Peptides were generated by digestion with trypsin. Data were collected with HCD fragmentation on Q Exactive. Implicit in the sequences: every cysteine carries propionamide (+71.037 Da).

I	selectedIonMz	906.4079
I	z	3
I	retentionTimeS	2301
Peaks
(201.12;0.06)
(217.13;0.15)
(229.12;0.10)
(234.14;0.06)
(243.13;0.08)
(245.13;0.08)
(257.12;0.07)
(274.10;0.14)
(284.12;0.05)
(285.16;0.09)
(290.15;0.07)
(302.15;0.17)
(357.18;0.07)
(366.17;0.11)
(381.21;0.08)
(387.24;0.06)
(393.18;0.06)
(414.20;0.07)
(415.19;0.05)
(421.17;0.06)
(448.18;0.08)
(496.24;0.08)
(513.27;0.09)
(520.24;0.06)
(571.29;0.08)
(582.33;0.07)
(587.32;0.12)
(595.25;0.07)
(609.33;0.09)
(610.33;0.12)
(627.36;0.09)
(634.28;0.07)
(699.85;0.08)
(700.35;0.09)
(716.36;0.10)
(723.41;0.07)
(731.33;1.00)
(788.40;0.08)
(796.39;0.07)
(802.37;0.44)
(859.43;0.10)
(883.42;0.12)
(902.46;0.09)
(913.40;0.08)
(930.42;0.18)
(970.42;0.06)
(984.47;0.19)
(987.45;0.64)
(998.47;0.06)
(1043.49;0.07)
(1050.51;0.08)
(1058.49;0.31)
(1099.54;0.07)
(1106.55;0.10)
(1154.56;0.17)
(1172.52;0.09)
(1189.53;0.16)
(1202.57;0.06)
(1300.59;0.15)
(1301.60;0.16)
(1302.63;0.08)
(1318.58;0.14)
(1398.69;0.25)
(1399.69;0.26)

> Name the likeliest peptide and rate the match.
FGQDFSTFLEAGVEMAGQAPSQEDR
Confidence: firm, 99%

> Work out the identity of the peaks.
731.33 [y(6)] | 987.45 [y(9)] | 802.37 [y(7)] | 1058.49 [y(10)] | 930.42 [y(8)] | 1189.53 [y(11)] | 1301.60 [b(12) isotope] | 1300.59 [b(12)] | 1318.58 [y(12)] | 366.17 [y(6)++] | 229.12 [int(VE)] | 1172.52 [b(10)] | 913.40 [y(8)-NH3] | 243.13 [int(LE)] | 448.18 [b(4)] | 634.28 [y(5)] | 595.25 [b(5)] | 357.18 [int(EAGV)] | 290.15 [y(2)] | 257.12 [int(AGQ)] | 1043.49 [b(9)] | 970.42 [y(9)-NH3] | 393.18 [y(7)-NH3++] | 201.12 [int(VE-CO)]